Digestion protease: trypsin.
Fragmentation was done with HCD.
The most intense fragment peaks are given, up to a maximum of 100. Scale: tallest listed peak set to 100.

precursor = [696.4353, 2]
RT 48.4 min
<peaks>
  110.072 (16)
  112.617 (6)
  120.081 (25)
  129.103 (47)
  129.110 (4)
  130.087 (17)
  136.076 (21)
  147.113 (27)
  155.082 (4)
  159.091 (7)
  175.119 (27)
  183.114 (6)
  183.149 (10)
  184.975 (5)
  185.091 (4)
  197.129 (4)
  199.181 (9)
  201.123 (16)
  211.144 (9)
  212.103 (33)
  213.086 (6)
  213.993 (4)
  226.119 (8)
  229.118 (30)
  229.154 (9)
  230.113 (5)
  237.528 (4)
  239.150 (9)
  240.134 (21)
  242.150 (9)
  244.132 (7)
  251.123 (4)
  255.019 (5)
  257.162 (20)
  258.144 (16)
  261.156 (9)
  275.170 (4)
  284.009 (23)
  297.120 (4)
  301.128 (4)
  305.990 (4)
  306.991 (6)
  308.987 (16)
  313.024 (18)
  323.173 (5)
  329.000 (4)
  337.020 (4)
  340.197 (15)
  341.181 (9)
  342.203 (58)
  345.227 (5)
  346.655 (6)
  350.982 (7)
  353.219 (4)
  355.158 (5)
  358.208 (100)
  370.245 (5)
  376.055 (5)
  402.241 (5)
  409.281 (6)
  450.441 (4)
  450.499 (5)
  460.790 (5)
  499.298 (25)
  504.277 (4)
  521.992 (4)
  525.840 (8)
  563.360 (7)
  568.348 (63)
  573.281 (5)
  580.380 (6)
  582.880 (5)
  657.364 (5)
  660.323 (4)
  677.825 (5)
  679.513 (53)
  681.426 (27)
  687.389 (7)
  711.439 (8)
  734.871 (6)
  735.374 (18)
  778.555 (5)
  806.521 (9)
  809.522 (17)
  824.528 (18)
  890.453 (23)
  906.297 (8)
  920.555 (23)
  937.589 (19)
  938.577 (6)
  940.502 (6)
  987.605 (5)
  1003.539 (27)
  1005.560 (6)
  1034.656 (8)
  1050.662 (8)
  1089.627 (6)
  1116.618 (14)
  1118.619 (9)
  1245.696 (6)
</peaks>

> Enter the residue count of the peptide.
Number of residues: 12.

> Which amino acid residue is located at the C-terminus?
It is lysine (K).

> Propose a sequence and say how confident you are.
1. IDLIQKLPLPNK [99%]

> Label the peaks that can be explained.
358.208 = y3+, 568.348 = y5+, 342.203 = b3+, 129.103 = y1-H2O+, 229.118 = b2+, 147.113 = y1+, 681.426 = y6+, 920.555 = y8-NH3+, 937.589 = y8+, 824.528 = b7+, 809.522 = y7+, 130.087 = y1-NH3+, 201.123 = a2+, 340.197 = y3-H2O+, 341.181 = y3-NH3+, 806.521 = b7-H2O+, 261.156 = y2+, 1050.662 = y9+, 1034.656 = b9+, 525.840 = y9++, 711.439 = b6+, 244.132 = y2-NH3+, 370.245 = IQK internal, 460.790 = y8-NH3++

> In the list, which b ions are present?
b2, b3, b6, b7 and b9.

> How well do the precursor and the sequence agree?
The calculated m/z comes out at 696.4347, for an error of +0.9 ppm.